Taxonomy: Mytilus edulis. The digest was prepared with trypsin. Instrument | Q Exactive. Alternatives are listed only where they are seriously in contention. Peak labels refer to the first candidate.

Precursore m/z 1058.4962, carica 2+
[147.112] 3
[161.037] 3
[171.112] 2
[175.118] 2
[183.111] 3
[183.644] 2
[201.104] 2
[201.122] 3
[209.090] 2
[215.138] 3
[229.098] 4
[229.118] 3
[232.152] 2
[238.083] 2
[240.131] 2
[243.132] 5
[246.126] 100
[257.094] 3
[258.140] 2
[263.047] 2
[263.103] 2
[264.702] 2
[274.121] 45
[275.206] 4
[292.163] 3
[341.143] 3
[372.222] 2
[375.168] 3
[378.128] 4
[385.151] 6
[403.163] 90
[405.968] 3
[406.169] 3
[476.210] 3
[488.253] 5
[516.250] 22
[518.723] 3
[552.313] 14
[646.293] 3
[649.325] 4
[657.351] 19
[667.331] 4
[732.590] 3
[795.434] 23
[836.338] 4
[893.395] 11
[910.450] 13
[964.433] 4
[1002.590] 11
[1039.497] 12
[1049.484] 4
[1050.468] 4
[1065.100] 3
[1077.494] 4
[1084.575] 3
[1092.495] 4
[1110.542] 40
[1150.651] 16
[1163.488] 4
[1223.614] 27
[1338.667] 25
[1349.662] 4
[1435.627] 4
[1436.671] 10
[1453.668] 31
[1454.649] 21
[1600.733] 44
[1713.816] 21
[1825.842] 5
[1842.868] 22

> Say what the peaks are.
246.13	a2
403.16	b3
274.12	b2
1600.73	y13
1110.54	y9
1453.67	y12
1223.61	y10
1338.67	y11
795.43	y6
516.25	b4
1842.87	y15
1713.82	y14
552.31	y4
910.45	y7
1039.50	y8
1436.67	y12-NH3
385.15	b3-H2O
488.25	a4
1825.84	y15-NH3
243.13	int IE
1077.49	b9
378.13	int FDD
275.21	y2
1049.48	precursor-H2O^2
649.33	y5-H2O
667.33	y5
201.12	int DI-CO
215.14	int IE-CO
292.16	int YK
147.11	y1
229.12	int DI
375.17	a3
263.10	int FD

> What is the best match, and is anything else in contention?
C(cam)IELFDDIAEDKDNYKK
Confidence: 99%

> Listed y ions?
y1, y2, y4, y5, y6, y7, y8, y9, y10, y11, y12, y13, y14 and y15.

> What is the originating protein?
HSP90A (MEDL_57432, A0A8S3UNI6), residues 669 to 685.

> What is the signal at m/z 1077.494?
For m/z 1077.494, the assignment is b9: the first 9 residues (CIELFDDIA), charge 1+.